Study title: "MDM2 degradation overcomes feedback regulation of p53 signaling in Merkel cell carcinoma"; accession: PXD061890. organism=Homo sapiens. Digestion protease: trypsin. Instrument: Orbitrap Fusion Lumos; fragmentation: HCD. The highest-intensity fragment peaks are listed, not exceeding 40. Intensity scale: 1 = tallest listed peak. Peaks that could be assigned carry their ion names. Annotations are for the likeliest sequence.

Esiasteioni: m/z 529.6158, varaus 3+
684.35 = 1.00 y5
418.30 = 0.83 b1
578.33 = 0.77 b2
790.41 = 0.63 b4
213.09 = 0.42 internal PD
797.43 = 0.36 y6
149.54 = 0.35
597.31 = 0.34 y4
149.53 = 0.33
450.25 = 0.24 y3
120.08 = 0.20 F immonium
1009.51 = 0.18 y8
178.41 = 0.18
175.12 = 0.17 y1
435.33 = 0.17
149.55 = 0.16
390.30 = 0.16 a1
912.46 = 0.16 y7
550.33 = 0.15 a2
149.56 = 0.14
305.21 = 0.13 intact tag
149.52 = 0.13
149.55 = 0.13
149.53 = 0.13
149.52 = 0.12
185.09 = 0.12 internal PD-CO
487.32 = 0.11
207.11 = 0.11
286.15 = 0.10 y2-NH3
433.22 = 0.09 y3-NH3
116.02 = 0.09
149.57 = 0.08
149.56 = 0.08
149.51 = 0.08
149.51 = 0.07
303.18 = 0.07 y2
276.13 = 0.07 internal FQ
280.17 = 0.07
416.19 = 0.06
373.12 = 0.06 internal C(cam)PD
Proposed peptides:
1) (tmtpro)-LC(cam)PDISFFQR (high)
Formula: C66[13C]7H112N16[15N]2O19S
Precursor error: +0.5 ppm
Backbone bonds with an ion: 9 of 9
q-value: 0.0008
Protein: TBC1 domain family member 13 (TBC1D13, Q9NVG8)
Species: Homo sapiens
Precursor neutral mass: 1585.826 Da
Stretches of unproven order: none